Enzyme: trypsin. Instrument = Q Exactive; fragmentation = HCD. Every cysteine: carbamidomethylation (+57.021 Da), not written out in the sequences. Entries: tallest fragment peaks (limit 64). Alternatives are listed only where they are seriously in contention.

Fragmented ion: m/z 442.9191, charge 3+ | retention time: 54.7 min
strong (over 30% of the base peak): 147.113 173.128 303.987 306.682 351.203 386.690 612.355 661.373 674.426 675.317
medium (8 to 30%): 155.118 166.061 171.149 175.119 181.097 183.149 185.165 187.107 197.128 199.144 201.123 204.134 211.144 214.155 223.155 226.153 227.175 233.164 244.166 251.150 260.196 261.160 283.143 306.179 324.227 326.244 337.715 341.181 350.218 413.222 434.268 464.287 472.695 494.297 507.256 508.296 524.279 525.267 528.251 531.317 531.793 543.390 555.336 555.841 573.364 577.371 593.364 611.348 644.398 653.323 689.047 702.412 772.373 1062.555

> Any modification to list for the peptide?
Nope.

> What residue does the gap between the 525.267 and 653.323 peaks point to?
A residue mass of 128.059, that of glutamine (Q), matches the observed gap of 128.056.

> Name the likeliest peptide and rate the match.
KPDPSQPLLFGK (secure, 99%)

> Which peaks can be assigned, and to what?
y1 at 147.113, y2-NH3 at 187.107, y2 at 204.134, b2 at 226.153, PLL internal at 324.227, y6(2+) at 337.715, b3 at 341.181, y3 at 351.203, y4 at 464.287, b5-H2O at 507.256, b5 at 525.267, y5 at 577.371, b6 at 653.323, y6 at 674.426

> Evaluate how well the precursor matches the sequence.
That is an error of +0.9 ppm, since the calculated m/z is 442.9187.

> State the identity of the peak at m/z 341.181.
The m/z 341.181 peak is b3, meaning the first 3 residues (KPD), charge 1+.

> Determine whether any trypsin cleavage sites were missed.
No site was missed.